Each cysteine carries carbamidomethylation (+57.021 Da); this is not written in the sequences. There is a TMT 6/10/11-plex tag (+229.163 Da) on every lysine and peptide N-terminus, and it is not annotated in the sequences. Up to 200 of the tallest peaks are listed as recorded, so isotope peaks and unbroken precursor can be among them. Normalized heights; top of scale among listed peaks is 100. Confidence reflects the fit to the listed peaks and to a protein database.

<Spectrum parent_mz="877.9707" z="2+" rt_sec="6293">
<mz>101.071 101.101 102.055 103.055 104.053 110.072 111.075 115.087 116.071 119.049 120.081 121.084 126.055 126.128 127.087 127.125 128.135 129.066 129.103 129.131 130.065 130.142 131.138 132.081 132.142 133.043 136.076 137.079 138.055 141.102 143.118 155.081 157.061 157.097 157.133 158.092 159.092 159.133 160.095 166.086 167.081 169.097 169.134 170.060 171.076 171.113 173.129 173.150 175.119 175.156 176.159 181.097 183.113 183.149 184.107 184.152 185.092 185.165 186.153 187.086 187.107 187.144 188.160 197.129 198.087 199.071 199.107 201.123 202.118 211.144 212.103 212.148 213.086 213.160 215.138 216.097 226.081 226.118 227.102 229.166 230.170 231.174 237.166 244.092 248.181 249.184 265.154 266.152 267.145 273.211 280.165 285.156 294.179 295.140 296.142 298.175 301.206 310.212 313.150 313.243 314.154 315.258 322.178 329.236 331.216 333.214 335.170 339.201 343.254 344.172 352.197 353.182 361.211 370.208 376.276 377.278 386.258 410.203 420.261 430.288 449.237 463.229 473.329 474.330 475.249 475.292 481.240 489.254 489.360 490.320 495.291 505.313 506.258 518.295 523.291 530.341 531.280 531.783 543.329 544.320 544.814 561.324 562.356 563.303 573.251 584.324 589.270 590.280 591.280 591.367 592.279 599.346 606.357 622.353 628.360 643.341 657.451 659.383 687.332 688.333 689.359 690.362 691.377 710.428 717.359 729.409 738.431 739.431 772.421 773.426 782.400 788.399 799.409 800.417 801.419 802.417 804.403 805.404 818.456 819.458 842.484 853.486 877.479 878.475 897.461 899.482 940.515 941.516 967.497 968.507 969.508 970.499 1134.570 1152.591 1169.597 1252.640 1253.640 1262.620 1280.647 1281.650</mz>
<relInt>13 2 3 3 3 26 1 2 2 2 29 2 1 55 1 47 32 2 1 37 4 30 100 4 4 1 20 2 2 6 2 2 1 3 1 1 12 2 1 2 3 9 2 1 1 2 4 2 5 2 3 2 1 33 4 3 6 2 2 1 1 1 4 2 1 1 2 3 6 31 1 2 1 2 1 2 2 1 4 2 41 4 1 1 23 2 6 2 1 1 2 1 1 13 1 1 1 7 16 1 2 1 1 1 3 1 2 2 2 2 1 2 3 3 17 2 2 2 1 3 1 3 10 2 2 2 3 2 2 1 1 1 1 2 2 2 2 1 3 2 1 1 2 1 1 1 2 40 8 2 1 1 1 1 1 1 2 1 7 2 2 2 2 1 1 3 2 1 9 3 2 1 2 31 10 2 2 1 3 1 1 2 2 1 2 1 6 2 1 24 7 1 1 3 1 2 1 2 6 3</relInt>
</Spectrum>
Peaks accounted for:
- y1 +F, 166.086
- y2 +V, 265.154
- y4 +PI, 475.292
- b1 +M, 361.211
- b2 +N, 475.249
- b3 +D, 590.280
- b4 +P, 687.332
- b5 +L, 800.417
- b6 +P, 897.461
- b7 +A, 968.507
- b9 +PS, 1152.591
- b10 +Q, 1280.647
- b3-NH3, 573.251
- b5-H2O, 782.400
- b9-H2O, 1134.570
- a1, 333.214
- a5, 772.421
- a7, 940.515
- int PAP, 266.152
- int PSQ-H2O, 295.140
- int PIV, 310.212
- int PSQ, 313.150
- int QPI, 339.201
- int PAPS, 353.182
- int PSQP, 410.203
- int PAPSQ, 481.240
- int PSQPI, 523.291
- int PSQPIV, 622.353
- Q immonium, 101.071
- M immonium, 104.053
- F immonium, 120.081
- cleaved tag, 230.170
- reporter, 126.128
- reporter, 127.125
- reporter, 128.135
- reporter, 129.131
- reporter, 130.142
- reporter, 131.138
- F immonium iso1, 121.084
- reporter iso1, 132.142
- cleaved tag iso1, 231.174
- int PSQ-H2O iso1, 296.142
- int PSQ iso1, 314.154
- b3 iso1, 591.280
- b3 iso2, 592.279
- b4 iso1, 688.333
- a5 iso1, 773.426
- b5 iso1, 801.419
- b5 iso2, 802.417
- a7 iso1, 941.516
- b7 iso1, 969.508
- b10 iso1, 1281.650
Plausible peptides:
#1 MNDPLPAPSQPIVF [secure]
PTMs: only the fixed ones; Monoisotopic mass: 1753.9276 Da; Precursor mass error: -0.4 ppm; Matched intensity: 59%; Bonds covered: 11 of 13; Measured neutral mass: 1753.927 Da; Residues the ladder does not order: P8-S9, P11-I12

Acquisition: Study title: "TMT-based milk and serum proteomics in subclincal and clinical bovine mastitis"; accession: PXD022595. The sample was taken from Bos taurus. Experimental condition: material: serum. Digestion: trypsin. Data acquired on Q Exactive.